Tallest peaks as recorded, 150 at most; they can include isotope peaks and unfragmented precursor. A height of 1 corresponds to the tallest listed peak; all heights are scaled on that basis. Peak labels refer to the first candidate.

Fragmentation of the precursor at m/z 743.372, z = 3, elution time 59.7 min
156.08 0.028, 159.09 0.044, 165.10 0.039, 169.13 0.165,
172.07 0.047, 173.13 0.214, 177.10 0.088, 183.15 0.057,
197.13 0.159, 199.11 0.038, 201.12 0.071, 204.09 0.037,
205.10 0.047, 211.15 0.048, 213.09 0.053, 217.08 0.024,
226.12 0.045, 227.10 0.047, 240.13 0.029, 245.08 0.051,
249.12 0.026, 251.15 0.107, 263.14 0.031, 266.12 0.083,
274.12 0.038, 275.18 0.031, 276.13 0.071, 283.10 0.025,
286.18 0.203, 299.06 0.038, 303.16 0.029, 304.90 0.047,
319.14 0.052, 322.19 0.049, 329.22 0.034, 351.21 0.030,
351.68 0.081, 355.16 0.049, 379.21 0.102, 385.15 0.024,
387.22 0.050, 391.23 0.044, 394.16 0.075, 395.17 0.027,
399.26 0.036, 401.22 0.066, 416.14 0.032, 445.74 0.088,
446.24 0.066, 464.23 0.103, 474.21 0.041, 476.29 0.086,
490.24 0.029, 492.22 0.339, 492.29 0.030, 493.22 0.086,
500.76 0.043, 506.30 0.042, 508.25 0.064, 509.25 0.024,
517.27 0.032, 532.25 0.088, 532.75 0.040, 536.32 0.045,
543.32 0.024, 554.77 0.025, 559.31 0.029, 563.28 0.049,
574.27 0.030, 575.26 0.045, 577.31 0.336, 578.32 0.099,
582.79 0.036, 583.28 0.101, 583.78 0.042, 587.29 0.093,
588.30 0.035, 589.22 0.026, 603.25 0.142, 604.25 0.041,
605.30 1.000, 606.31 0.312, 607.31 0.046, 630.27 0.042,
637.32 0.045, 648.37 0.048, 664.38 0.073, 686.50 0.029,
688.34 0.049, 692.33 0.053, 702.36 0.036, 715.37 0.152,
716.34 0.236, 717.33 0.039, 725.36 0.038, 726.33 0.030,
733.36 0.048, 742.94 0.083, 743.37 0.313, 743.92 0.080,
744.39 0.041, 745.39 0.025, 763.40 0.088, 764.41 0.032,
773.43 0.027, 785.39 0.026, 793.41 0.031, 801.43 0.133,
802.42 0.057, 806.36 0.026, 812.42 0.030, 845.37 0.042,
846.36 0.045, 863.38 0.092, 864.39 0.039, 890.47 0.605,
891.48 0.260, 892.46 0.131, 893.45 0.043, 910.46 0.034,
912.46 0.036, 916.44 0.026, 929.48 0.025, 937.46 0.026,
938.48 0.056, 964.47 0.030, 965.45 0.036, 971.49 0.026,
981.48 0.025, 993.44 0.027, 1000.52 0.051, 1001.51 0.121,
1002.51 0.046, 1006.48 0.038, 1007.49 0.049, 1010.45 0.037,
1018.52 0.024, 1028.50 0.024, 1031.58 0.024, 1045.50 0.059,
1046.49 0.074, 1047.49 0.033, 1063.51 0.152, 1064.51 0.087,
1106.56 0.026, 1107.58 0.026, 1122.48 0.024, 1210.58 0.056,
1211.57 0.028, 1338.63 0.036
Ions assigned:
- 173.13: a2
- 201.12: b2
- 266.12: GAH internal
- 286.18: y3
- 319.14: NGF internal
- 322.19: AHL internal
- 329.22: b3
- 355.16: QPE internal
- 379.21: GAHL internal
- 395.17: EGAH internal
- 399.26: y4
- 416.14: DENG internal
- 445.74: y9 2+
- 446.24: y9 2+ isotope
- 476.29: b4
- 492.22: PEGAH internal
- 493.22: PEGAH internal isotope
- 500.76: y10-H2O 2+
- 532.25: b10 2+
- 532.75: b10 2+ isotope
- 536.32: y5
- 605.30: PEGAHL internal
- 606.31: PEGAHL internal isotope
- 607.31: PEGAHL internal 2nd isotope
- 648.37: b6
- 664.38: y7
- 733.36: y14 2+
- 743.37: precursor 3+
- 763.40: b7
- 764.41: b7 isotope
- 793.41: y8
- 890.47: y9
- 891.48: y9 isotope
- 892.46: b8
- 1000.52: y10-H2O
- 1001.51: y10-NH3
- 1002.51: y10-NH3 isotope
- 1006.48: b9
- 1018.52: y10
- 1045.50: b10-H2O
- 1046.49: b10-NH3
- 1047.49: b10-NH3 isotope
- 1063.51: b10
- 1064.51: b10 isotope
- 1210.58: b11
- 1211.57: b11 isotope
- 1338.63: b12
Ranked matches:
- SLKFTADENGFQPEGAHLPVA [very high]
Calculated monoisotopic mass: 2227.0909 Da; Matched intensity: 51%; Bond coverage: 15 of 20; Source protein: Uncharacterized protein (HERILL_LOCUS6162, A0A7R8ULQ9); Taxon: Hermetia illucens

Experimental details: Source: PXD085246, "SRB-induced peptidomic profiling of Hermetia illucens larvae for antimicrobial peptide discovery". Sample species: Hermetia illucens. These peptides were analyzed without prior protease digestion. Data were collected with HCD fragmentation on Q Exactive HF-X.